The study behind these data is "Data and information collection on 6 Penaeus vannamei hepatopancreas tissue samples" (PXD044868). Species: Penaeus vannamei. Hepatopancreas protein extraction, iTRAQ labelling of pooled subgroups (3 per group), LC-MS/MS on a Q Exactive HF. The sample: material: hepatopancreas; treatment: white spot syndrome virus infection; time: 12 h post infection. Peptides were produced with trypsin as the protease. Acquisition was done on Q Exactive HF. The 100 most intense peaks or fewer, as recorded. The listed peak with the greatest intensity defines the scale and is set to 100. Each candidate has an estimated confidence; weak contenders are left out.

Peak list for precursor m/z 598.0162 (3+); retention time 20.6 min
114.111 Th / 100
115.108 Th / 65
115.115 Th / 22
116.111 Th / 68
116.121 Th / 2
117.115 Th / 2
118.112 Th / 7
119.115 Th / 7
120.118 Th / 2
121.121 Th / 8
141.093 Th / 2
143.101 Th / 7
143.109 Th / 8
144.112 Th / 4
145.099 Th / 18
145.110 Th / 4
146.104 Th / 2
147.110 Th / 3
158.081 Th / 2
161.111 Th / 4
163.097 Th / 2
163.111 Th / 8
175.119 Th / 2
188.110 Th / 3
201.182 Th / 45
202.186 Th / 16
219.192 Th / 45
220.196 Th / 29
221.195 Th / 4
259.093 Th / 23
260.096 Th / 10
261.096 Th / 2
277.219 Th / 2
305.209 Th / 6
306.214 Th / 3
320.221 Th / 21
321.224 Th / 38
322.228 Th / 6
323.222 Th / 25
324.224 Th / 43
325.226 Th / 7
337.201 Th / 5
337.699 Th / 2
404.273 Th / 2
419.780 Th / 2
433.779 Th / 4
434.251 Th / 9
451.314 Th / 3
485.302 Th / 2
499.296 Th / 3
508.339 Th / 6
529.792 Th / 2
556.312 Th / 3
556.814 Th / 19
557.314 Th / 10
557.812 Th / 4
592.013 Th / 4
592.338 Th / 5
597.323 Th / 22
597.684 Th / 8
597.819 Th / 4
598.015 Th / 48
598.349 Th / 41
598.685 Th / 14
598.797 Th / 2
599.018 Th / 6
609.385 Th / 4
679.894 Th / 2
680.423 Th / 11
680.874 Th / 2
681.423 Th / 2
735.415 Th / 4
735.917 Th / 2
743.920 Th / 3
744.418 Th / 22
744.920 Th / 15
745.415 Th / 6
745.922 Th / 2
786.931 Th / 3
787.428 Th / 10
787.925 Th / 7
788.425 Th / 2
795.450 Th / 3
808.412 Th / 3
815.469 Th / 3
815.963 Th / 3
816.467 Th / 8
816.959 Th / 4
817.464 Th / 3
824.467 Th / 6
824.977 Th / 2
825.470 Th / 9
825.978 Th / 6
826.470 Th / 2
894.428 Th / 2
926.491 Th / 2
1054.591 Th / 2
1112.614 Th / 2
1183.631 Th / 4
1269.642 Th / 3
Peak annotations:
y1 +K[iTRAQ8plex] 451.314
y2 +G 508.339
y3 +T 609.385
y4 +A 680.423
y5 +D 795.450
y6 +M 926.491
y7++ +K[iTRAQ8plex] 679.894
b1 +[iTRAQ8plex]-E 434.251
b2++ +K[iTRAQ8plex] 433.779
b3++ +M 499.296
b4 +D 1112.614
b4++ 556.814
b5++ +A 592.338
prec-H2O+++ 592.013
prec+++ 598.015
tag ion 305.209
reporter 114.111
reporter 115.108
reporter 115.115
reporter 116.111
reporter 116.121
reporter 117.115
reporter 118.112
reporter 119.115
reporter 120.118
reporter 121.121
tag ion isotope 306.214
b4++ isotope 557.314
b4++ 2nd isotope 557.812
prec+++ isotope 598.349
prec+++ 2nd isotope 598.685
prec+++ 3rd isotope 599.018
y4 isotope 681.423
Best hit: [iTRAQ8plex]-EK[iTRAQ8plex]MDATGK[iTRAQ8plex] (99%)
Mods: an iTRAQ 8-plex tag on the N-terminus, an iTRAQ 8-plex tag on K2 and an iTRAQ 8-plex tag on K8
Formula: C56[13C]21H134N19[15N]3O23S
Theoretical neutral mass: 1791.0328 Da
Cleavages seen: 7 of 7
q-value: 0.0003
Neutral mass: 1791.027 Da